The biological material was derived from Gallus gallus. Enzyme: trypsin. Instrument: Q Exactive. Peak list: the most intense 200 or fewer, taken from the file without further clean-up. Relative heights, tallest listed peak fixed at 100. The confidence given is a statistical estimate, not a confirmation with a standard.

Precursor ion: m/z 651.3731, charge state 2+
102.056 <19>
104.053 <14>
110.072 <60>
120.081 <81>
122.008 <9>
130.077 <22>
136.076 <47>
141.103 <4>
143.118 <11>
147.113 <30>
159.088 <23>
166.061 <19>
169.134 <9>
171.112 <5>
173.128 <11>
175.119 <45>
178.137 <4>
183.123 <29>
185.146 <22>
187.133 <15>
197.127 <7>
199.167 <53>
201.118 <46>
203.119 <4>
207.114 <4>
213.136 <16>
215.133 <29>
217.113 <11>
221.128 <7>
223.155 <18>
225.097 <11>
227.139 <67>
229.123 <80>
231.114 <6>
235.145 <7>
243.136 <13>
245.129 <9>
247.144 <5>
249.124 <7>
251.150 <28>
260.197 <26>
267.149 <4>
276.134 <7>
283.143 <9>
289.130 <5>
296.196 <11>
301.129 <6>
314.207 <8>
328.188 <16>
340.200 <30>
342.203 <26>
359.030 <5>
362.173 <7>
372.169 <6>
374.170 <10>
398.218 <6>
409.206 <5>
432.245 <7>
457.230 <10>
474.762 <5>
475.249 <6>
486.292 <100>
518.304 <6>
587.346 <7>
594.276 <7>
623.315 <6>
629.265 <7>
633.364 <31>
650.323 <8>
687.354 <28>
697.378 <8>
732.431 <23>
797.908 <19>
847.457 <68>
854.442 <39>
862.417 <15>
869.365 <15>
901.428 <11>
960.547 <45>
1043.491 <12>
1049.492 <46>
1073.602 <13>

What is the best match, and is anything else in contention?
1) LDILDVFPEIK - 99%

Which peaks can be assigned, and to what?
Imm-E	102.056
Imm-F	120.081
y1	147.113
y2	260.197
a3	314.207
int(LDV)	328.188
b3	342.203
int(DVF)	362.173
int(FPE)	374.170
int(DILD)	457.230
y4	486.292
y5	633.364
y6	732.431
y7	847.457
y8	960.547

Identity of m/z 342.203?
mz=342.203; ion=b3; description=the first 3 residues (LDI), charge 1+

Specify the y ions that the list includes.
y1, y2, y4, y5, y6, y7 and y8.

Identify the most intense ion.
m/z 486.292 is identified as y4, representing the last 4 residues (PEIK), charge 1+.

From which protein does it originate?
Adenylosuccinate synthetase isozyme 2 (ADSS2, Q5ZJL5), residues 358 to 368.